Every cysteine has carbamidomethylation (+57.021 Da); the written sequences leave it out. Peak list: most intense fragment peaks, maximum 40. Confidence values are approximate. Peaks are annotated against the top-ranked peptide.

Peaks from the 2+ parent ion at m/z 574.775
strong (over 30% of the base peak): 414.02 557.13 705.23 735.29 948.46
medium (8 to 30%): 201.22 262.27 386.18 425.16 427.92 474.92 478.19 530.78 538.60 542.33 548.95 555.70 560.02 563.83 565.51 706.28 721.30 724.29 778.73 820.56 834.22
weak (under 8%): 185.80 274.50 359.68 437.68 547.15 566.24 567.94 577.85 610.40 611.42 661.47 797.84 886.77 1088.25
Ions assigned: y2 262.27; y3 425.16; y5 735.29; y7 948.46; y7 2+ 474.92; b2 201.22; b4 414.02; b6 724.29; a4 386.18; p-H2O 2+ 565.51
Peptide call: AENVYFYSR (confidence 0.99)
Elemental formula: C53H73N13O16
Monoisotopic mass: 1147.5298 Da
Matched intensity: 46%
Organism: Trichococcus patagoniensis

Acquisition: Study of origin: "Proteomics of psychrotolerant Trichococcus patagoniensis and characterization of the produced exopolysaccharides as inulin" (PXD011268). Sample from Trichococcus patagoniensis. Conditions of this sample: strain: DSM 18806T; material: cells; treatment: growth at 30 °C; extract: French press lysate, in-gel tryptic digest; fraction: gel slice b. Proteins were proteolysed with trypsin. MS instrument: LTQ Orbitrap | fragmentation: CID. Expect fragment mass errors of up to 0.5 m/z.